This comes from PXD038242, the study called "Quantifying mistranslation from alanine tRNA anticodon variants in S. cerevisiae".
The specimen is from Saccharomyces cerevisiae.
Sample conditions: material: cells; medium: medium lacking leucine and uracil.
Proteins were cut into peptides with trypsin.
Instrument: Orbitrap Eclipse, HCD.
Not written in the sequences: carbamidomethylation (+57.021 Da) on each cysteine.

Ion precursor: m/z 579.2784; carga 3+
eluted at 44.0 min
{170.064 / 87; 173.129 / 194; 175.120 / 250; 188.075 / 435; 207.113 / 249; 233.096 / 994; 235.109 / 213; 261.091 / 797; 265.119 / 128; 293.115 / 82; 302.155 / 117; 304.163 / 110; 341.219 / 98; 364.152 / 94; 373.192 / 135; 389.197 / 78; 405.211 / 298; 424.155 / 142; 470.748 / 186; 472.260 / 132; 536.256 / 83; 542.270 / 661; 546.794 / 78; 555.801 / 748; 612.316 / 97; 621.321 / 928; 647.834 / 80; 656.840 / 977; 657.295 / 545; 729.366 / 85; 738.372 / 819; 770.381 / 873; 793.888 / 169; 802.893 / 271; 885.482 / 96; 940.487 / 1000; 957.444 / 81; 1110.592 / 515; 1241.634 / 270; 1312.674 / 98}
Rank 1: MEYAMK[Acetyl]K[Acetyl]LDHTER [high]
PTMs: acetylation on K6 and acetylation on K7; Calculated mass: 1734.8069 Da; Share of listed intensity explained: 93%; Bonds covered: 12 of 12; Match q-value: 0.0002; Source protein: Eukaryotic translation initiation factor 3 subunit A (RPG1, P38249); Position in protein: 716-728; Species: Saccharomyces cerevisiae; Observed mass: 1734.813 Da
Fragment matches: 175.120 [y1] | 304.163 [y2] | 405.211 [y3] | 542.270 [y4] | 657.295 [y5] | 770.381 [y6] | 940.487 [y7] | 470.748 [y7 2+] | 1110.592 [y8] | 555.801 [y8 2+] | 1241.634 [y9] | 621.321 [y9 2+] | 1312.674 [y10] | 656.840 [y10 2+] | 738.372 [y11 2+] | 802.893 [y12 2+] | 261.091 [b2] | 424.155 [b3] | 546.794 [y8-H2O 2+] | 612.316 [y9-H2O 2+] | 647.834 [y10-H2O 2+] | 729.366 [y11-H2O 2+] | 793.888 [y12-H2O 2+] | 233.096 [a2] | 207.113 [int YA-CO] | 235.109 [int YA] | 265.119 [int EY-CO] | 293.115 [int EY] | 302.155 [int MK[Acetyl]] | 341.219 [int K[Acetyl]K[Acetyl]] | 364.152 [int EYA] | 373.192 [int AMK[Acetyl]] | 472.260 [int MK[Acetyl]K[Acetyl]] | 536.256 [int YAMK[Acetyl]]